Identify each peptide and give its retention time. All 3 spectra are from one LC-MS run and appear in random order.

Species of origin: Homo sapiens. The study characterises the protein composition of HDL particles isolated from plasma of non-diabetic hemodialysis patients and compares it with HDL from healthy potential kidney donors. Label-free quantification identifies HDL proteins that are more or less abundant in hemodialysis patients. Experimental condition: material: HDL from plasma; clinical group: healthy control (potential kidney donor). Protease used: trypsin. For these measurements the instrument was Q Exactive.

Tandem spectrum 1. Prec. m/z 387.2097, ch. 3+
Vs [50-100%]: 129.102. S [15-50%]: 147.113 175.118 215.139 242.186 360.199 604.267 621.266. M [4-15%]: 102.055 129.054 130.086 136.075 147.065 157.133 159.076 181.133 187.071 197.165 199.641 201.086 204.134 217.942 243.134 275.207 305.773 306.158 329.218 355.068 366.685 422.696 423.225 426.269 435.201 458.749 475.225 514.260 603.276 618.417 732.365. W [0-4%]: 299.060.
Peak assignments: 242.186 b2, 621.266 y5, 175.118 y1, 306.158 y2, 426.269 b4, 435.201 y3, 102.055 Imm-E, 329.218 b3
Best match: KLSPLGEEMR (99%)
RT: 23.8 min

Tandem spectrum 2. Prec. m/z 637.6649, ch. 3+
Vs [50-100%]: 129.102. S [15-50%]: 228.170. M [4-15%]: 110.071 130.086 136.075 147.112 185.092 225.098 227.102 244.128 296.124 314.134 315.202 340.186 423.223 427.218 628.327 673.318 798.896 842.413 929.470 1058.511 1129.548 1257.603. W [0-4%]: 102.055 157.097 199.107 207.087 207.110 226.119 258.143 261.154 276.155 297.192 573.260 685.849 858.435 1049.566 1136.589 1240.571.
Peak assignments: 129.102 y1-H2O, 228.170 b2, 842.413 y14++, 798.896 y13++, 314.134 SPE internal, 1129.548 y9, 315.202 b3, 147.112 y1, 929.470 y7, 1058.511 y8, 673.318 y5, 130.086 y1-NH3, 1257.603 y10, 427.218 SPEL internal, 340.186 PEL internal, 296.124 SPE-H2O internal, 136.075 Imm-Y, 423.223 y3, 858.435 y6, 276.155 y2, 102.055 Imm-E, 258.143 y2-H2O, 297.192 b3-H2O, 685.849 y11++, 1240.571 y10-NH3
Best match: VKSPELQAEAK(cam)SYFEK (90%)
RT: 26.8 min

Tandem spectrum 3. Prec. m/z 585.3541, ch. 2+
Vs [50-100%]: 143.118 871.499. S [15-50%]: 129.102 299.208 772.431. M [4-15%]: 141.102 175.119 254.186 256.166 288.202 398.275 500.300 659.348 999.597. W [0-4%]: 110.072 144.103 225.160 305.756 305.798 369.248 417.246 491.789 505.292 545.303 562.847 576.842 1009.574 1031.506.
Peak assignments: 143.118 a1, 871.499 y7, 772.431 y6, 299.208 b2, 999.597 y8, 659.348 y5, 500.300 y8++, 288.202 y2, 398.275 b3, 175.119 y1, 545.303 y4, 417.246 y3, 491.789 y8-NH3++, 576.842 prec-NH3++
Best match: (cam)-IKVLNQELR (85%)
RT: 26.3 min